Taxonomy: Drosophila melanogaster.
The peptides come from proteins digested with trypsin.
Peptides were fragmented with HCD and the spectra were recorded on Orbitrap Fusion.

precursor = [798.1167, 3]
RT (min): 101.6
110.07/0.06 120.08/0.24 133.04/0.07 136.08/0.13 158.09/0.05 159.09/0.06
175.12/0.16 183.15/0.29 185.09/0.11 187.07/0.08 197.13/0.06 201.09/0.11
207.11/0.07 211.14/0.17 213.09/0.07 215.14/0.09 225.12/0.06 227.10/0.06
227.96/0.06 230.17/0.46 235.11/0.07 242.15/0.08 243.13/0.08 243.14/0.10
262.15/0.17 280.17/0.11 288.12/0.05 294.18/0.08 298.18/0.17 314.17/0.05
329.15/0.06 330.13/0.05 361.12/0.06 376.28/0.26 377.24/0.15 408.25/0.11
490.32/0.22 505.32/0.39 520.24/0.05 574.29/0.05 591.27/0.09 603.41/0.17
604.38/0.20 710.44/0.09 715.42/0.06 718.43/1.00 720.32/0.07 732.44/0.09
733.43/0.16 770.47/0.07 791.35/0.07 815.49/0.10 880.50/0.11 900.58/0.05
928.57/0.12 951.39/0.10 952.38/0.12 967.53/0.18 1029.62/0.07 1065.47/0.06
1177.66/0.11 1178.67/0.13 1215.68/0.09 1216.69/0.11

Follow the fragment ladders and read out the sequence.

Precursor m/z 798.1167, charge 3+, neutral mass 2391.328 Da.

Take water plus a proton (19.018) as the start and read the y series from the C-terminus:
y1 376.28: +357.26 = K(+229.16)
y2 505.32: +129.04 = E
y3 604.38: +99.06 = V
y4 733.43: +129.05 = E
y5 880.50: +147.07 = F
y6 967.53: +87.03 = S
y8 1177.66: +210.13 = a gap that could be L/I + P
From: last y ion; to: whole peptide (MH+); difference: 1214.68 = a stretch that the mass alone does not identify

b ions: N-terminus first, starting mass one proton (1.007):
b1 377.24: +376.23 = F with the terminal +229.16
b2 490.32: +113.08 = L/I
b3 603.41: +113.09 = L/I
b4 718.43: +115.02 = D
b5 815.49: +97.06 = P
b6 928.57: +113.08 = L/I
b7 1029.62: +101.05 = T
b ion 1215.68: +186.06 = a gap that could be W, or A + D, or E + G

From these steps alone: [+229.1629]-FLLDPLT<186.06><210.13>SFEVEK[+229.1629]. Mass does not tell L from I, so L stands for either.

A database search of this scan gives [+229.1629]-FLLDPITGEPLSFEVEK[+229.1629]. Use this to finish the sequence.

Gap 186.06 -> GE (186.064)
Gap 210.13 -> PL (210.137)
Calculated mass 2391.334 Da; observed 2391.328 Da.

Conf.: 99%
Matched peaks:
120.08  imm F
183.15  int. PI-CO
185.09  int. DP-CO
187.07  int. GE
197.13  int. IT-H2O
207.11  int. SF-CO
211.14  int. PI
213.09  int. DP
215.14  int. IT
227.10  int. EP
230.17  whole tag
235.11  int. SF
280.17  int. PLS-H2O
288.12  int. TGE
294.18  y3-NH3++
298.18  int. PLS
376.28  y1
377.24  b1
490.32  b2
505.32  y2
574.29  int. PLSFE
603.41  b3
604.38  y3
715.42  y4-H2O
718.43  b4
733.43  y4
815.49  b5
880.50  y5
900.58  a6
928.57  b6
967.53  y6
1029.62  b7
1177.66  y8
1178.67  y8 13C
1215.68  b9
1216.69  b9 13C